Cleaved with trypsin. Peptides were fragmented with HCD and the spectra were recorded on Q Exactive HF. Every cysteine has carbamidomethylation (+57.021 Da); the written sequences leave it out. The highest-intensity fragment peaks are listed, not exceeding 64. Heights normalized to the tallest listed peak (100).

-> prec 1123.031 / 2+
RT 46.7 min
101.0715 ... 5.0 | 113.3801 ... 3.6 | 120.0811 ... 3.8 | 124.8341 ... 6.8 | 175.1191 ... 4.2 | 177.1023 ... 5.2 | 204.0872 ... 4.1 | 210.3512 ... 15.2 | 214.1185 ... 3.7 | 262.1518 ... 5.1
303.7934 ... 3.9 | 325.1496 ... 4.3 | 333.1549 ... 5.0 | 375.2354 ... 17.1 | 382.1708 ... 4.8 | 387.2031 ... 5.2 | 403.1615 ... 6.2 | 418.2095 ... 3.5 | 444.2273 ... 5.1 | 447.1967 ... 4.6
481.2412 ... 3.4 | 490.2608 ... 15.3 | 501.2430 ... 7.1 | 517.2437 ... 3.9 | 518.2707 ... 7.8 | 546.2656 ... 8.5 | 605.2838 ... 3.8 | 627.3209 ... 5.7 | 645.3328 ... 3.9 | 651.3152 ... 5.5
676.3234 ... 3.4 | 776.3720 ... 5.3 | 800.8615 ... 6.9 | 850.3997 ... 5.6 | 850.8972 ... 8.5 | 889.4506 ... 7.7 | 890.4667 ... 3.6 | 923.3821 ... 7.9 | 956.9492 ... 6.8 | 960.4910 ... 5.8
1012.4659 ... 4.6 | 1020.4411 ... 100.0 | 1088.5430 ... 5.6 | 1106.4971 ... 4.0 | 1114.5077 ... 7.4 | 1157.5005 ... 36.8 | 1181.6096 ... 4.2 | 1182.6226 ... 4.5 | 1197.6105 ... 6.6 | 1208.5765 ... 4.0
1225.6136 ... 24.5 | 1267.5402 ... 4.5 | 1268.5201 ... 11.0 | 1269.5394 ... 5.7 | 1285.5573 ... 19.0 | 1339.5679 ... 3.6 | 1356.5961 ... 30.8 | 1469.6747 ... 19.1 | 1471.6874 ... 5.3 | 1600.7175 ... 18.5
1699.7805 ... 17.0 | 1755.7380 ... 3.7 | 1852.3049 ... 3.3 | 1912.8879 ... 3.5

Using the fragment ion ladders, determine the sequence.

For precursor m/z 1123.031 and charge 2+: neutral mass 2244.047 Da.

The y series goes from the C-terminus, and its starting value is water plus a proton (19.018):
y1 175.1191: +156.1013 = R
y2 262.1518: +87.0327 = S
y3 375.2354: +113.0836 = L/I
y4 490.2608: +115.0254 = D
y5 605.2838: +115.0230 = D
y6 676.3234: +71.0396 = A
y8 923.3821: +247.0587 = a gap consistent with C(+57.02) + S
y9 1020.4411: +97.0590 = P
y10 1157.5005: +137.0594 = H
y11 1285.5573: +128.0568 = Q
y12 1356.5961: +71.0388 = A
y13 1469.6747: +113.0786 = L/I
y14 1600.7175: +131.0428 = M
y15 1699.7805: +99.0630 = V
y ion 1912.8879: +213.1074 = a gap consistent with G + R, or N + V
Interval from the last y ion to the full peptide (MH+): 332.17 = a gap (residues unknown)

The b ladder begins at 1.007 (a proton) and is read from the N-terminus:
b ion 333.1549: +332.1476 = a gap (residues unknown)
b ion 447.1967: +114.0418 = maybe N, or G + G
b ion 546.2656: +99.0689 = V
b ion 645.3328: +99.0672 = V
b ion 776.3720: +131.0392 = M
b ion 889.4506: +113.0786 = L/I
b ion 960.4910: +71.0404 = A
b ion 1088.5430: +128.0520 = Q
b ion 1225.6136: +137.0706 = H

Partial sequence: <332.1476><114.0418>VVMLAQHP<247.0587>ADDLSR. L stands for leucine or isoleucine, which have the same mass.

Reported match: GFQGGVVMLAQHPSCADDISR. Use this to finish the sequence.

Gap 332.1476 -> GFQ (332.148)
Gap 114.0418 -> GG (114.043)
Gap 247.0587 -> SC(+57.02) (247.063)
Peptide mass: 2244.042 Da (calculated).

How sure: very strong, 99%
What each peak is: 101.0715 = imm Q | 120.0811 = imm F | 175.1191 = y1 | 177.1023 = a2 | 214.1185 = GGV internal | 262.1518 = y2 | 333.1549 = b3 | 375.2354 = y3 | 387.2031 = GVVM internal | 444.2273 = MLAQ internal | 447.1967 = b5 | 490.2608 = y4 | 518.2707 = a6 | 546.2656 = b6 | 605.2838 = y5 | 627.3209 = b7-H2O | 645.3328 = b7 | 676.3234 = y6 | 776.3720 = b8 | 800.8615 = y14 2+ | 850.3997 = y15 2+ | 850.8972 = y15 2+ isotope | 889.4506 = b9 | 923.3821 = y8 | 956.9492 = y18 2+ | 960.4910 = b10 | 1012.4659 = y19-NH3 2+ | 1020.4411 = y9 | 1088.5430 = b11 | 1114.5077 = parent-NH3 2+ | 1157.5005 = y10 | 1197.6105 = a12 | 1208.5765 = b12-NH3 | 1225.6136 = b12 | 1267.5402 = y11-H2O | 1268.5201 = y11-NH3 | 1285.5573 = y11 | 1339.5679 = y12-NH3 | 1356.5961 = y12 | 1469.6747 = y13 | 1600.7175 = y14 | 1699.7805 = y15 | 1912.8879 = y18